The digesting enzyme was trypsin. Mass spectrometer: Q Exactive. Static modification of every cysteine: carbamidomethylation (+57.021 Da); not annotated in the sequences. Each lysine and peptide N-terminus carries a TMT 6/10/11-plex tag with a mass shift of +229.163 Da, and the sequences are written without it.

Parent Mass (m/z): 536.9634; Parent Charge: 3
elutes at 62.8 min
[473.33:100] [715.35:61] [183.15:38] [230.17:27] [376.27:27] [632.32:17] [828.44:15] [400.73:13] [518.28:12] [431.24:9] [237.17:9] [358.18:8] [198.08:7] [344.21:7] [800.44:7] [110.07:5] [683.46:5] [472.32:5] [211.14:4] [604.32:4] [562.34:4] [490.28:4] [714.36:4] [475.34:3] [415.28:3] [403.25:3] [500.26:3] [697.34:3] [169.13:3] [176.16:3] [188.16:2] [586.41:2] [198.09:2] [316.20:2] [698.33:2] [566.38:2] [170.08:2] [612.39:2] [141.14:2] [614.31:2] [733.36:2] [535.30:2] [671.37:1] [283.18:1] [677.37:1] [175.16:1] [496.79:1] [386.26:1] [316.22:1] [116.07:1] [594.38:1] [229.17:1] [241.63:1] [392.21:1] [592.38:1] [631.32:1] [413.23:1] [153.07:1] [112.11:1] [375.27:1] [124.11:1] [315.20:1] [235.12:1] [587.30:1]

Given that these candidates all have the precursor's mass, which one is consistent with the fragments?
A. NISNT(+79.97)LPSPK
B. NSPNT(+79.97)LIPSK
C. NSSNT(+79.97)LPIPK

Option C: NSSNT(+79.97)LPIPK. A count of matched b and y ions gives 4 for A, 3 for B and 9 for C.

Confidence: 99%
Matched peaks: {"y1": 376.27, "y2": 473.33, "y2^2": 237.17, "y3": 586.41, "y4": 683.46, "b1": 344.21, "b2": 431.24, "b3": 518.28, "b4": 632.32, "b2-18": 413.23, "b3-18": 500.26, "b4-18": 614.31, "b5-98": 715.35, "b6-98": 828.44, "a1": 316.22, "a2": 403.25, "a3": 490.28, "a4": 604.32, "LP-28 internal": 183.15, "LP internal": 211.14, "cleaved tag": 230.17}